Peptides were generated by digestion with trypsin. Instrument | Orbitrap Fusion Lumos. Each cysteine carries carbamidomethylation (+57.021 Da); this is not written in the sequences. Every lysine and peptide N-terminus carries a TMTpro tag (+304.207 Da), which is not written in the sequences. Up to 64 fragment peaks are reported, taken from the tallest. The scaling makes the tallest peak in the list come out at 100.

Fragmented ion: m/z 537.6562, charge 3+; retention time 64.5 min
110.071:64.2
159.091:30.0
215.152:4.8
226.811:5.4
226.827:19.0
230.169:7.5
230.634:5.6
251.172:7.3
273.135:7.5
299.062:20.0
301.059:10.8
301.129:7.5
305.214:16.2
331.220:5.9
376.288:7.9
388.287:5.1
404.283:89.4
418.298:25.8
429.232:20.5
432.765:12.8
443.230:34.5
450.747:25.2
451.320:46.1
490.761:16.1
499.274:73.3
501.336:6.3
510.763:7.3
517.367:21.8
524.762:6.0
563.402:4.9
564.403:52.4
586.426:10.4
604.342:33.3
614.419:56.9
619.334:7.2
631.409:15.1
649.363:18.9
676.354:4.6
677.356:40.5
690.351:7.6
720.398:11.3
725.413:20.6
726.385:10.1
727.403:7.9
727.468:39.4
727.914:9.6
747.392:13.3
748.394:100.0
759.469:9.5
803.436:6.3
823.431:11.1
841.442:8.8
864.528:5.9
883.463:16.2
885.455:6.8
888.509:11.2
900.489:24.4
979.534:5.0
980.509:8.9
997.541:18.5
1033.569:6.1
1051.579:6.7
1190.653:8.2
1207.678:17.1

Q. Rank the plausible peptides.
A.
- VPLPPLTEERR, 99%

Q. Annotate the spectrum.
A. 230.634 [y3 2+] | 305.214 [cleaved tag] | 331.220 [y2] | 376.288 [a1] | 404.283 [b1] | 450.747 [y7 2+] | 490.761 [y8-NH3 2+] | 499.274 [y8 2+] | 501.336 [b2] | 586.426 [a3] | 604.342 [y10 2+] | 614.419 [b3] | 690.351 [y5] | 803.436 [y6] | 883.463 [y7-NH3] | 900.489 [y7] | 979.534 [y8-H2O] | 980.509 [y8-NH3] | 997.541 [y8] | 1190.653 [y10-NH3] | 1207.678 [y10]
Probable co-eluting peptide: EGWAHYLK (3+, m/z 537.98): 451.320 [y1] | 564.403 [y2] | 677.356 [b3] | 727.468 [y3] | 748.394 [b4] | 864.528 [y4] | 885.455 [b5]